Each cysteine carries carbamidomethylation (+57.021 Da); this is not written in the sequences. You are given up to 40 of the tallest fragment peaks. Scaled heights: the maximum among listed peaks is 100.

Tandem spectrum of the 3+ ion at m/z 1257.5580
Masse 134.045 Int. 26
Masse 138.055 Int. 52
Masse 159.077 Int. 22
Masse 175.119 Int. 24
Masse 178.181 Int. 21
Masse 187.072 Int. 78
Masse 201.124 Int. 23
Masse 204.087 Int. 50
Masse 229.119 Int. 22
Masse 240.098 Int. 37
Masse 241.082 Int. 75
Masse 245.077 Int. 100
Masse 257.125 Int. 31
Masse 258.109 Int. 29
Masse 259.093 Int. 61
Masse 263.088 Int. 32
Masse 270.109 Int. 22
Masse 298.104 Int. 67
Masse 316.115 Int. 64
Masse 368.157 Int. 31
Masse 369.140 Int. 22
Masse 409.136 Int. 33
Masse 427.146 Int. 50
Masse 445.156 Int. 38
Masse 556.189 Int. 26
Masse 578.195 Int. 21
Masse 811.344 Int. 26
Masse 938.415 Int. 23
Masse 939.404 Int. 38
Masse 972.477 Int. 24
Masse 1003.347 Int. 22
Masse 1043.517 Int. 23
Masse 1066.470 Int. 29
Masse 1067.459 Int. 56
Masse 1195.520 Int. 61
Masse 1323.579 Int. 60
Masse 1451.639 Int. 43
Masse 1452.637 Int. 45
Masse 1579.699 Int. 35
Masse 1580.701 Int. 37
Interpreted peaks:
134.045 → y1
263.088 → y2
578.195 → y5
811.344 → b7
939.404 → b8
1067.459 → b9
1195.520 → b10
1323.579 → b11
1451.639 → b12
1579.699 → b13
245.077 → y2-H2O
1003.347 → y9-H2O
298.104 → int. GEE-H2O
316.115 → int. GEE
445.156 → int. GEEE
1452.637 → b12 isotope
1580.701 → b13 isotope
Candidate: AACEQ(deam)LHQQQQQQQEETTAATLLLQGEEEGEED - 0.75

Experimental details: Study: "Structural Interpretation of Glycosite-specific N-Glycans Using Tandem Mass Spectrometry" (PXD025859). Sample details: organism: Mus musculus; material: brain; treatment: hexosaminidase. The proteins underwent trypsin digestion. The peptide ions were fragmented by HCD; the mass spectrometer was Orbitrap Fusion Lumos.